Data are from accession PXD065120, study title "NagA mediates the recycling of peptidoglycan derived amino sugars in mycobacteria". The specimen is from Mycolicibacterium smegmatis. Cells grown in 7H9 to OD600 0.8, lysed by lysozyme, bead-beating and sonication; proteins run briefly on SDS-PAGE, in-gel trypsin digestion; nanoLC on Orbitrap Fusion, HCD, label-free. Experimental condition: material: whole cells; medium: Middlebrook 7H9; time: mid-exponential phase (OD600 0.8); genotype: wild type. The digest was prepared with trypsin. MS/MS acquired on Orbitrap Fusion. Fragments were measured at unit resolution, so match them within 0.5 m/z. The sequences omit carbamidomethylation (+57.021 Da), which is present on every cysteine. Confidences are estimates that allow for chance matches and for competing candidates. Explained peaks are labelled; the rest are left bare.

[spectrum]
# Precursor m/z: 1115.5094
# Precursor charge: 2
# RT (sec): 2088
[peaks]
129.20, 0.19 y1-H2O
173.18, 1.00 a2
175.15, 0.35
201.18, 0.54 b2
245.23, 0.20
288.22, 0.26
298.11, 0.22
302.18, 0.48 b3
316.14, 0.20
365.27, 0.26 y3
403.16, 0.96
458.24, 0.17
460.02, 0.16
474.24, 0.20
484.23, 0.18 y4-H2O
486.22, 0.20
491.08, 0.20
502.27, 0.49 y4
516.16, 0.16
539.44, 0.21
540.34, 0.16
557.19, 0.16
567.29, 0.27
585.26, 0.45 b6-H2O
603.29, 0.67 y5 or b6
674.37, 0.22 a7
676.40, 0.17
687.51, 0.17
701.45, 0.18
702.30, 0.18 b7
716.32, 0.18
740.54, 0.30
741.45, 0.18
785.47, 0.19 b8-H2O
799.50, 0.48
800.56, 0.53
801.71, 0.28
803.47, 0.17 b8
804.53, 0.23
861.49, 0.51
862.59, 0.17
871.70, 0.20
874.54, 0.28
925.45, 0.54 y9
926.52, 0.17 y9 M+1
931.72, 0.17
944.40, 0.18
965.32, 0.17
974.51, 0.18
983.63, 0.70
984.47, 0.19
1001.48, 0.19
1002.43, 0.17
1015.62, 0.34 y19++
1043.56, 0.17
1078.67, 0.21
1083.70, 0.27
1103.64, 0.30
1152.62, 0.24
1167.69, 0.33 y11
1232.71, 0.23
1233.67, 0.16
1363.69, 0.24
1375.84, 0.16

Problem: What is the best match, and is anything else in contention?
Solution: TVTGEDVTMEELGGAHTHM[+15.9949]AK
How sure: 0.99

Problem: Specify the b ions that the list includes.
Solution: b2, b3, b7 and b8.

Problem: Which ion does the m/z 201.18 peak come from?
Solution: The peak at m/z 201.18 comes from b2, that is, the first 2 residues (TV), charge 1+.